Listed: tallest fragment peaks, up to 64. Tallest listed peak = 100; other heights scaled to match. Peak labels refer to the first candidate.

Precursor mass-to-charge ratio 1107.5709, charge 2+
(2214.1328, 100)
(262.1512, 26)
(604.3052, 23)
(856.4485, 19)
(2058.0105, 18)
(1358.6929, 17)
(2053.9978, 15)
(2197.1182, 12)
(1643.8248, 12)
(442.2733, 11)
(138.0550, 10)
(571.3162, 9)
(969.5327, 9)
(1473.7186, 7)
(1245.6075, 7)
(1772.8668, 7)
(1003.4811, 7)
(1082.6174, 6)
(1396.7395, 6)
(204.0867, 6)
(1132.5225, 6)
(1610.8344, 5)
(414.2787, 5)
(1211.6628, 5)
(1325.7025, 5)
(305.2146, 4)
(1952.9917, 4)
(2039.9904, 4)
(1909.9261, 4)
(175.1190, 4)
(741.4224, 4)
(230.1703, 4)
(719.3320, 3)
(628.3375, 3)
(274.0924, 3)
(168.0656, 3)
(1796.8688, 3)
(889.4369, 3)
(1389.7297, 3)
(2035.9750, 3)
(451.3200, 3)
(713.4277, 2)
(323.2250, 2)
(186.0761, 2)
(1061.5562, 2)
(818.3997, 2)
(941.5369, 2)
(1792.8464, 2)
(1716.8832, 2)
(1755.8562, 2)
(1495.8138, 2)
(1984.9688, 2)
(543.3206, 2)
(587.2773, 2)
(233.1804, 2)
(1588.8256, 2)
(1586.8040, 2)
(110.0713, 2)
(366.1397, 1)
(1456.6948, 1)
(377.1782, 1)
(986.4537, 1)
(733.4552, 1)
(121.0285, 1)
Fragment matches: [(2214.1328, "precursor"), (262.1512, "y2"), (604.3052, "y5"), (856.4485, "b5"), (1358.6929, "y12"), (1643.8248, "y15"), (442.2733, "b1"), (571.3162, "b2"), (969.5327, "b6"), (1473.7186, "y13"), (1245.6075, "y11"), (1772.8668, "y16"), (1003.4811, "y9"), (1082.6174, "b7"), (1396.7395, "b10"), (1132.5225, "y10"), (1610.8344, "b12"), (414.2787, "a1"), (1211.6628, "b8"), (1325.7025, "b9"), (305.2146, "cleaved tag"), (1952.9917, "b15"), (175.1190, "y1"), (741.4224, "b4"), (719.3320, "y6"), (628.3375, "b3"), (889.4369, "y8"), (713.4277, "a4"), (818.3997, "y7"), (941.5369, "a6"), (1495.8138, "b11"), (543.3206, "a2"), (587.2773, "y5-NH3"), (1586.8040, "y14"), (110.0713, "immonium H"), (1456.6948, "y13-NH3"), (377.1782, "y3"), (986.4537, "y9-NH3")]
Candidates, best first:
1. [TMTpro]-HEGLDIIENAVDNLDSR: 99%
Modified residues: a TMTpro tag on the N-terminus
Calculated monoisotopic mass: 2213.1249 Da
Bond coverage: 15 of 16
Protein: SLIT-ROBO Rho GTPase activating protein 3 (Srgap3, A0A8I6GHT9)
Residues: 296-312
Taxon: Rattus norvegicus

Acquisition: Sample species: Rattus norvegicus. Conditions of this sample: material: hippocampus; time: young adult (8 weeks old at start); tmt mix: ethanol gavage and water gavage rats; fraction: 13. Enzyme used for proteolysis: trypsin. Instrument of acquisition: Q Exactive HF.